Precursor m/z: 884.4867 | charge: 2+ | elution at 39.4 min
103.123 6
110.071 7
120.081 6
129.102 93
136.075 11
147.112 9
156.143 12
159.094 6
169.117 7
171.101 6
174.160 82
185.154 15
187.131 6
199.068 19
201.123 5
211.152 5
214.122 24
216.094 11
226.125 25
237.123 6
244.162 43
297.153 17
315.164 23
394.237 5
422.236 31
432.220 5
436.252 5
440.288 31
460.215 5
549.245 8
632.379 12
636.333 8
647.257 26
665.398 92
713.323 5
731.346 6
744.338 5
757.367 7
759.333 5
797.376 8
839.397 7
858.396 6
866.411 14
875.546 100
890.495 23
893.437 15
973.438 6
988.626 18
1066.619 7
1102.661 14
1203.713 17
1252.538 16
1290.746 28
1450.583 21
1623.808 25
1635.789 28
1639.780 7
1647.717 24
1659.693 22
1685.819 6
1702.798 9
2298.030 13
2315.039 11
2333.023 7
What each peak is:
y1-H2O 129.102
imm(Y) 136.075
y1 147.112
b2 214.122
y2 244.162
b3-H2O 297.153
b3 315.164
y4 440.288
b4-H2O 460.215
internal PIPQPV 632.379
y6 665.398
y8 875.546
b8 893.437
y9 988.626
y10 1102.661
y11 1203.713
y12 1290.746
Peptide: VNTYSTNLPIPQPVPK (99%)
Mods: none; Monoisotopic mass: 1766.9567 Da; Precursor mass error: +1.2 ppm; Bond coverage: 11 of 15; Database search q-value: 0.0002

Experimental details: Peptides were produced with trypsin as the protease.